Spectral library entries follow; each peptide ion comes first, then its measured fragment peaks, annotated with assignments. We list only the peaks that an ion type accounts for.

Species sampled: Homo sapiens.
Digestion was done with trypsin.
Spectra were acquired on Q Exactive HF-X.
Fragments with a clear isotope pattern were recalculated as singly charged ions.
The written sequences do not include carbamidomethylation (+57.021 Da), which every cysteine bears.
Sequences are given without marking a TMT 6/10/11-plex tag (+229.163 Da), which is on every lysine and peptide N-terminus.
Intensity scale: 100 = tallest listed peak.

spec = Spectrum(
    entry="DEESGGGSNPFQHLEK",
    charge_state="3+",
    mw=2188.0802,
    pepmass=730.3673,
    ions=[(101.071, 12, "immonium Q"), (102.055, 5, "immonium E"), (110.072, 63, "immonium H"), (120.081, 9, "immonium F"), (202.083, 6, "internal SN"), (217.134, 21, "internal PF-28"), (223.156, 9, "internal HL-28"), (230.171, 100, "cleaved tag"), (245.129, 11, "internal PF"), (251.151, 12, "internal HL"), (345.198, 27, "b1"), (373.188, 16, "internal PFQ"), (376.277, 66, "y1"), (433.259, 6, "y5-18^2"), (474.241, 11, "b2"), (487.310, 8, "y2-18"), (505.320, 82, "y2"), (575.289, 5, "a3"), (603.284, 19, "b3"), (618.404, 78, "y3"), (672.305, 6, "b4-18"), (690.317, 13, "b4"), (747.338, 15, "b5"), (755.464, 78, "y4"), (804.360, 23, "b6"), (861.381, 30, "b7"), (866.497, 24, "y5-17"), (883.524, 15, "y5"), (920.418, 11, "a8"), (930.403, 18, "b8-18"), (948.413, 29, "b8"), (1034.462, 14, "a9"), (1044.443, 19, "b9-18"), (1062.457, 91, "b9"), (1110.619, 6, "y7-17"), (1127.645, 20, "y7"), (1159.509, 8, "b10"), (1289.552, 8, "b11-17"), (1306.578, 9, "b11"), (1434.636, 7, "b12")]
)
Certainty: 99%

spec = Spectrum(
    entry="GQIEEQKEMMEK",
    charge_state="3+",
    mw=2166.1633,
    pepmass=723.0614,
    ions=[(230.171, 54, "cleaved tag"), (287.192, 5, "b1"), (376.277, 15, "y1"), (387.256, 4, "a2"), (415.251, 11, "b2"), (500.341, 3, "a3"), (505.320, 4, "y2"), (528.336, 4, "b3"), (636.361, 5, "y3"), (657.379, 3, "b4"), (767.401, 6, "y4"), (786.424, 5, "b5"), (897.451, 3, "b6-17"), (914.482, 3, "b6"), (1253.703, 3, "y6"), (1372.788, 3, "a8"), (1381.766, 4, "y7"), (1400.781, 10, "b8"), (1531.824, 4, "b9"), (1639.849, 3, "y9"), (1662.863, 3, "b10"), (2167.171, 100, "precursor")]
)
Certainty: 99%

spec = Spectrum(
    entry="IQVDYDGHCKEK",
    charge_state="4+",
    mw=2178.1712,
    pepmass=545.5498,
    ions=[(110.072, 80, "immonium H"), (136.076, 24, "immonium Y"), (230.171, 100, "cleaved tag"), (315.260, 7, "a1"), (343.255, 16, "b1"), (376.277, 33, "y1"), (471.315, 27, "b2"), (505.319, 6, "y2"), (570.383, 5, "b3"), (685.409, 24, "b4"), (862.578, 14, "y3"), (1020.524, 5, "b7"), (1022.610, 41, "y4"), (1159.668, 17, "y5"), (1216.690, 4, "y6"), (1331.718, 8, "y7")]
)
Certainty: 99%

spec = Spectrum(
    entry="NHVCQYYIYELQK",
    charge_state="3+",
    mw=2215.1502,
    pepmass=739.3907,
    ions=[(101.071, 7, "immonium Q"), (110.071, 8, "immonium H"), (133.043, 4, "immonium C(cam)"), (136.076, 40, "immonium Y"), (230.171, 34, "cleaved tag"), (241.140, 5, "b2^2"), (244.158, 2, "y2-17^2"), (249.161, 7, "internal YI-28"), (265.119, 5, "internal YE-28"), (277.156, 5, "internal YI"), (289.097, 10, "internal CQ"), (293.114, 8, "internal YE"), (299.140, 3, "internal YY-28"), (327.135, 2, "internal YY"), (344.214, 7, "b1"), (376.277, 38, "y1"), (406.198, 3, "internal IYE"), (452.161, 4, "internal CQY"), (453.278, 6, "a2"), (481.273, 31, "b2"), (486.325, 3, "y2-18"), (487.309, 9, "y2-17"), (504.336, 31, "y2"), (552.347, 5, "a3"), (580.342, 35, "b3"), (617.420, 25, "y3"), (728.451, 4, "y4-18"), (746.463, 15, "y4"), (840.437, 22, "a5"), (851.404, 2, "b5-17"), (868.432, 100, "b5"), (909.527, 21, "y5"), (1003.501, 42, "a6"), (1014.469, 4, "b6-17"), (1022.611, 6, "y6"), (1031.496, 64, "b6"), (1166.564, 13, "a7"), (1185.674, 2, "y7"), (1194.560, 15, "b7"), (1307.643, 2, "b8")]
)
Certainty: 99%

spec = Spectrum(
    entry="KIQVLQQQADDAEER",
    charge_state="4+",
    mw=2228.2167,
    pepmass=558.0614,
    ions=[(101.071, 26, "immonium Q"), (158.093, 4, "y1-17"), (175.119, 18, "y1"), (187.072, 4, "internal AD"), (230.171, 27, "cleaved tag"), (231.062, 3, "internal DD"), (242.150, 5, "internal IQ"), (257.125, 3, "internal QQ"), (287.136, 4, "y2-17"), (302.099, 5, "internal ADD"), (304.162, 18, "y2"), (433.205, 5, "y3"), (504.242, 23, "y4"), (619.269, 16, "y5"), (672.518, 4, "a2"), (700.513, 14, "b2"), (734.296, 16, "y6"), (800.577, 13, "a3"), (805.334, 17, "y7"), (828.572, 100, "b3"), (899.645, 39, "a4"), (916.367, 4, "y8-17"), (927.641, 96, "b4"), (1012.730, 11, "a5"), (1040.725, 69, "b5"), (1140.785, 9, "a6"), (1168.784, 44, "b6"), (1279.817, 4, "b7-17"), (1296.844, 10, "b7")]
)
Certainty: 99%